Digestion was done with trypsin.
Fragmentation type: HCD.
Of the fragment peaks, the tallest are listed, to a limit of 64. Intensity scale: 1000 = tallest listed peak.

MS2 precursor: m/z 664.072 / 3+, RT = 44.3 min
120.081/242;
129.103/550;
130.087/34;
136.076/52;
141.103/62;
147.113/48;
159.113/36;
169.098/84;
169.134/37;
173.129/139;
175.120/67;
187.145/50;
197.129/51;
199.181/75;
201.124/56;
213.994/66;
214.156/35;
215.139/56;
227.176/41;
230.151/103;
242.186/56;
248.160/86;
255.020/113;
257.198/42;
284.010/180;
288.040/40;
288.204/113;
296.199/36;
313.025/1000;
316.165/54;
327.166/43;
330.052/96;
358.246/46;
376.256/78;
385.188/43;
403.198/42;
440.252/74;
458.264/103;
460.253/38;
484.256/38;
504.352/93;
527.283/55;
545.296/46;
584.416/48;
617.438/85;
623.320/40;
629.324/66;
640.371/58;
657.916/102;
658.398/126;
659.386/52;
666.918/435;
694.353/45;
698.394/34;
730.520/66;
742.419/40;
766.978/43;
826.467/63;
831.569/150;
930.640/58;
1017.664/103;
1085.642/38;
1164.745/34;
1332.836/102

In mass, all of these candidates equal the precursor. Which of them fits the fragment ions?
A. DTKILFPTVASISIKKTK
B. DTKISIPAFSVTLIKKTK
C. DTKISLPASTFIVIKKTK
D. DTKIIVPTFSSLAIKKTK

B (DTKISIPAFSVTLIKKTK). Ion types: b and y; matched: 7 for A, 16 for B, 12 for C and 7 for D.

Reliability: near certain, 99%
Marked peaks: 147.113 [y1], 248.160 [y2], 376.256 [y3], 504.352 [y4], 617.438 [y5], 730.520 [y6], 831.569 [y7], 930.640 [y8], 1017.664 [y9], 1164.745 [y10], 1332.836 [y12], 666.918 [y12++], 766.978 [y14++], 458.264 [b4], 545.296 [b5], 826.467 [b8], 129.103 [y1-H2O], 130.087 [y1-NH3], 230.151 [y2-H2O], 358.246 [y3-H2O], 657.916 [y12-H2O++], 327.166 [b3-H2O], 440.252 [b4-H2O], 527.283 [b5-H2O], 640.371 [b6-H2O], 658.398 [prec-NH3+++], 141.103 [int. PA-CO], 169.098 [int. PA], 173.129 [int. IS-CO], 187.145 [int. TL-CO], 197.129 [int. TL-H2O], 199.181 [int. LI-CO], 201.124 [int. IS], 215.139 [int. TL], 227.176 [int. LI], 242.186 [int. KI], 257.198 [int. KK], 316.165 [int. PAF], 403.198 [int. PAFS], 120.081 [imm. F]